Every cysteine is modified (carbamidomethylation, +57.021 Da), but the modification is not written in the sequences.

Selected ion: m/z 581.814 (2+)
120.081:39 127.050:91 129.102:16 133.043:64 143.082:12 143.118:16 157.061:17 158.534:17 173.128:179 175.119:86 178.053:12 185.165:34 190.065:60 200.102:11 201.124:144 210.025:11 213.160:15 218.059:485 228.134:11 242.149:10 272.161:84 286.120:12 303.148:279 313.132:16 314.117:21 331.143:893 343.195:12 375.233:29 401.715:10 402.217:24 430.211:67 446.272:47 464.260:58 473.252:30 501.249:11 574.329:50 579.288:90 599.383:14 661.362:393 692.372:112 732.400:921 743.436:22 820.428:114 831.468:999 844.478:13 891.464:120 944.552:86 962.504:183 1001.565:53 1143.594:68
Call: SLAAQLDAAFR
ID confidence: confident, 99%
Mods: none
Formula: C51H83N15O16
Calculated mass: 1161.6142 Da
Explained intensity: 20%
Backbone bonds with an ion: 7 of 10
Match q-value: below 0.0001
Protein: Murein hydrolase activator EnvC (envC, P37690)
Residues: 116-126
Assigned peaks:
immonium F	120.081
a(2)	173.128
y(1)	175.119
b(2)	201.124
b(3)	272.161
b(4)	343.195
y(7)-H2O^2	401.715
y(4)	464.260
y(5)	579.288
y(6)	692.372
y(7)	820.428
y(8)	891.464
y(9)	962.504

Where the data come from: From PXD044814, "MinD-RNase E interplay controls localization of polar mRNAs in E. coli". The sample was prepared from Escherichia coli. Sample details: strain: chi1488 (minicell-producing); material: minicells (cell poles); extract: anti-GFP pull-down of MS2-GFP-bound RNA, on-bead tryptic digest. The proteins were cleaved with trypsin. Instrument for these spectra: Q Exactive Plus. Multiply charged fragments may be listed at their singly charged m/z, since the data were charge-deconvoluted.